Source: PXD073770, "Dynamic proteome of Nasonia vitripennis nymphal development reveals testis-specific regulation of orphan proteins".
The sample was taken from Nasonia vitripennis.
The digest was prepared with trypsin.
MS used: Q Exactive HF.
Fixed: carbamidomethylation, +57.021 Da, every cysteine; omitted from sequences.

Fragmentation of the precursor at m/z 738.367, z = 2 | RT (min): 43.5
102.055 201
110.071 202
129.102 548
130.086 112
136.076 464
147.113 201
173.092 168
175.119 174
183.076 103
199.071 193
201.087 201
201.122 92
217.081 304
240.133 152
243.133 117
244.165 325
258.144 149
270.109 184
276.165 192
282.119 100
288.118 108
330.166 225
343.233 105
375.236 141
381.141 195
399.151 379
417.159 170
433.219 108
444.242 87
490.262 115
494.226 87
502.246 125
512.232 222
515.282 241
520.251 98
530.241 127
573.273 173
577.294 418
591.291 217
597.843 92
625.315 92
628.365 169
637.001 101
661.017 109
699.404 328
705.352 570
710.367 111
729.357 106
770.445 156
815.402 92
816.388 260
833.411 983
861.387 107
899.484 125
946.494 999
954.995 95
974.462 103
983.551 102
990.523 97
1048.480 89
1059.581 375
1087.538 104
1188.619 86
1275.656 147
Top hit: EASELLQQSDVTR (90%)
Modified residues: none; Bond coverage: 11 of 12; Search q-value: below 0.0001; Protein match: Cullin-2 (100114184, A0A7M7Q3V9); Location: 227-239; Measured neutral mass: 1474.719 Da; Residues whose order the peaks leave open: E1-A2
Labelled peaks: {"y1": 175.119, "y2": 276.165, "y3": 375.236, "y4": 490.262, "y5": 577.294, "y6": 705.352, "y7": 833.411, "y8": 946.494, "y9": 1059.581, "y10": 1188.619, "y11": 1275.656, "b2": 201.087, "b3": 288.118, "b4": 417.159, "b5": 530.241, "y7-18": 815.402, "y7-17": 816.388, "b2-18": 183.076, "b3-18": 270.109, "b4-18": 399.151, "b5-18": 512.232, "b6-18": 625.315, "a1": 102.055, "a2": 173.092, "prec-18^2": 729.357, "internal SE-18": 199.071, "internal VT": 201.122, "internal SE": 217.081, "internal EL": 243.133, "internal SEL": 330.166}